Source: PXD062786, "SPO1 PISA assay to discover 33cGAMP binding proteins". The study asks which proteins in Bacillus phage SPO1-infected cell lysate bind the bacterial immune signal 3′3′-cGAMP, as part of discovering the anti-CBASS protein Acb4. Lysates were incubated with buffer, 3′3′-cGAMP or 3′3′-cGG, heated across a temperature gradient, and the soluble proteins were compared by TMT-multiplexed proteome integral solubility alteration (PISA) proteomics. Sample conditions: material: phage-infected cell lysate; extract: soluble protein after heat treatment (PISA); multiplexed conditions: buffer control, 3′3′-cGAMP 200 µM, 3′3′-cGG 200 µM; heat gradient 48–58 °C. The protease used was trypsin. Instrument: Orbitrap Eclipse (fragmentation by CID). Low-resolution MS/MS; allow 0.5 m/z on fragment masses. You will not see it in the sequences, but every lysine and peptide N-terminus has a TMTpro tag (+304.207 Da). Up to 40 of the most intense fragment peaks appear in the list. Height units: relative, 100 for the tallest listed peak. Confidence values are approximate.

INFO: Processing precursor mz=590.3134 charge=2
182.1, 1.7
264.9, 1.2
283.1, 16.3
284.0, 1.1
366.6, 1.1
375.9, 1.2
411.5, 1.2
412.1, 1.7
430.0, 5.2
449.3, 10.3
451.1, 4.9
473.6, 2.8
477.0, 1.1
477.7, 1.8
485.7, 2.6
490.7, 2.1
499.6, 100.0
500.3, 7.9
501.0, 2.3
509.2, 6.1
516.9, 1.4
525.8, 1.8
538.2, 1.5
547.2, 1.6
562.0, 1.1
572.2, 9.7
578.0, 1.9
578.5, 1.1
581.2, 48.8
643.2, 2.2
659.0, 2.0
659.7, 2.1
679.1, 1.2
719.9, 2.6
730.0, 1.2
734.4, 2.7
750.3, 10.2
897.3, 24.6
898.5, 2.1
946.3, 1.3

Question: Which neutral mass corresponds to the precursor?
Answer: In daltons, 1178.612, from (m/z − 1.00728) × 2.

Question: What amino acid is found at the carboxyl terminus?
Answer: Residue: tyrosine (Y).

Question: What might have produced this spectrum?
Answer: TATTAFTY 99%

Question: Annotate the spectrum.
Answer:
283.1: y2
430.0: y3
449.3: a2
501.0: y4
581.2: parent-H2O²⁺
750.3: b5
897.3: b6

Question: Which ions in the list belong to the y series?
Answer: y2, y3 and y4.

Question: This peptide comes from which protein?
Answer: Putative gene 57 protein (57, O48411), residues 97 to 104.

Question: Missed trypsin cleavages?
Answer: Count: 0.

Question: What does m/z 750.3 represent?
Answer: m/z 750.3 = b5; the first 5 residues (TATTA), charge 1+.